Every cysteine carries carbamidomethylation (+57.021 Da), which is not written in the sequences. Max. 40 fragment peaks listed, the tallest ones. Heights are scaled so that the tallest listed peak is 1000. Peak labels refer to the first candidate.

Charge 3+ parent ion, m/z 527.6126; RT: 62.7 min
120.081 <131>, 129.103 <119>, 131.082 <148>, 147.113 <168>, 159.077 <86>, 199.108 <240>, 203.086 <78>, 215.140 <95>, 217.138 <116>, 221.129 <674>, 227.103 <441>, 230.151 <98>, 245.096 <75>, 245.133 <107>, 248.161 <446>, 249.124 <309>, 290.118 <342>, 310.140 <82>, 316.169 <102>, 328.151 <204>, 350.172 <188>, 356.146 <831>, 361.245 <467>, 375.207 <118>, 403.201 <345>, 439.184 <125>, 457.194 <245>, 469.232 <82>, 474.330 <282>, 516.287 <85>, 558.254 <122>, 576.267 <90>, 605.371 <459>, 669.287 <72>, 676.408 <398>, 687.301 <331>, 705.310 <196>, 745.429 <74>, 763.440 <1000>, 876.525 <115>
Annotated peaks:
F immonium: 120.081
y1-H2O: 129.103
internal SA-CO: 131.082
y1: 147.113
internal SA: 159.077
internal TP: 199.108
internal AM: 203.086
internal LT: 215.140
internal MI-CO: 217.138
a2: 221.129
internal PE: 227.103
y2-H2O: 230.151
internal MI: 245.133
y2: 248.161
b2: 249.124
internal SAM: 290.118
internal TPE-H2O: 310.140
internal AMI: 316.169
internal TPE: 328.151
b3: 350.172
internal PEE: 356.146
y3: 361.245
internal ISAM: 403.201
internal TPEE: 457.194
internal PEEI: 469.232
y4: 474.330
b5-H2O: 558.254
b5: 576.267
y5: 605.371
y6: 676.408
b6-H2O: 687.301
b6: 705.310
y7-H2O: 745.429
y7: 763.440
y8: 876.525
Best hit: TFTPEEISAMILTK, probability 99%
Modifications: none
Chemical formula: C71H117N15O23S
Calculated monoisotopic mass: 1579.8167 Da
Mass error: -0.5 ppm
Share of listed intensity explained: 95%
Source protein: Uncharacterized protein (FUG_LOCUS258077, A0A2H3HNI4)
Protein positions: 111-124

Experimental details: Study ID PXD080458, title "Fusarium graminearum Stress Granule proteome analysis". The analysed material came from Fusarium graminearum. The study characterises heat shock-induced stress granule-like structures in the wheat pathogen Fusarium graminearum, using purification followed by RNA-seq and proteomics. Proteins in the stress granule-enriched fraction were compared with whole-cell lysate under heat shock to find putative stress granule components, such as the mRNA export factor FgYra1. Recorded for this sample: extract: stress granule-enriched fraction. Cleavage enzyme: trypsin. The instrument used was Q Exactive.